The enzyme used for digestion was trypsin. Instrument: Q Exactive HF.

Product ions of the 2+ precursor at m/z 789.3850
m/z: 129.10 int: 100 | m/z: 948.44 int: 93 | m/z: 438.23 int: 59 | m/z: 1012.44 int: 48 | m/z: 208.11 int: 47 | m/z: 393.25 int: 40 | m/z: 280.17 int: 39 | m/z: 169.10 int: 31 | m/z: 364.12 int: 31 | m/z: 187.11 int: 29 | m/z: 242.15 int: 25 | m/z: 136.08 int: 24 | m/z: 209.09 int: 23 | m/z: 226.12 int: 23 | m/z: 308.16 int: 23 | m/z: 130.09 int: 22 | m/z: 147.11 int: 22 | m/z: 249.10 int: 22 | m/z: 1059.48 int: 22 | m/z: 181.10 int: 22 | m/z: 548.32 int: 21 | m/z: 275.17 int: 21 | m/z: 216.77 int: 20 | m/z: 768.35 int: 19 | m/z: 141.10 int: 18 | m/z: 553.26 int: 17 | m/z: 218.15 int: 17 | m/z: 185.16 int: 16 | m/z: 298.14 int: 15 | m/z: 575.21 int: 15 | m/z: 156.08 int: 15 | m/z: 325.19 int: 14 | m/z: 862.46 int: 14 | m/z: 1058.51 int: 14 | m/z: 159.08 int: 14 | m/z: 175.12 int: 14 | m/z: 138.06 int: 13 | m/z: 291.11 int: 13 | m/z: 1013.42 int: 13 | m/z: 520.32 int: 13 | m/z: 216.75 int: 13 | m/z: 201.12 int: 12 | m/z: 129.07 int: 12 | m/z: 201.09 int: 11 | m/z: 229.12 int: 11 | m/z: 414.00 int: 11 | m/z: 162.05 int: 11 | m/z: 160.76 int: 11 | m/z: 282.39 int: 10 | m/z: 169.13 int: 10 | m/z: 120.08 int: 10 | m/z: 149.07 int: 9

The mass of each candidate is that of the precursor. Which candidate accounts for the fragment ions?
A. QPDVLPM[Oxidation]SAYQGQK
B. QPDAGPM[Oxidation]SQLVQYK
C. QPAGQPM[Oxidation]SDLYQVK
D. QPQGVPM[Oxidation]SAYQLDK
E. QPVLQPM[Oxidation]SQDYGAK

Option E. Matches among the b and y ions: 3 for A, 3 for B, 2 for C, 2 for D and 9 for E.

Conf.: confident
Explained peaks:
ion	m/z
y1-H2O+	129.10
y9-CH4SO+	948.44
y4+	438.23
y9+	1012.44
b2-H2O+	208.11
imm. Y	136.08
b2-NH3+	209.09
b2+	226.12
b3-NH3+	308.16
y1-NH3+	130.09
y1+	147.11
b5-H2O+	548.32
y3+	275.17
y7+	768.35
y5+	553.26
y2+	218.15
internal PM[Oxidation]SQD	575.21
b3+	325.19
y2-NH3+	201.12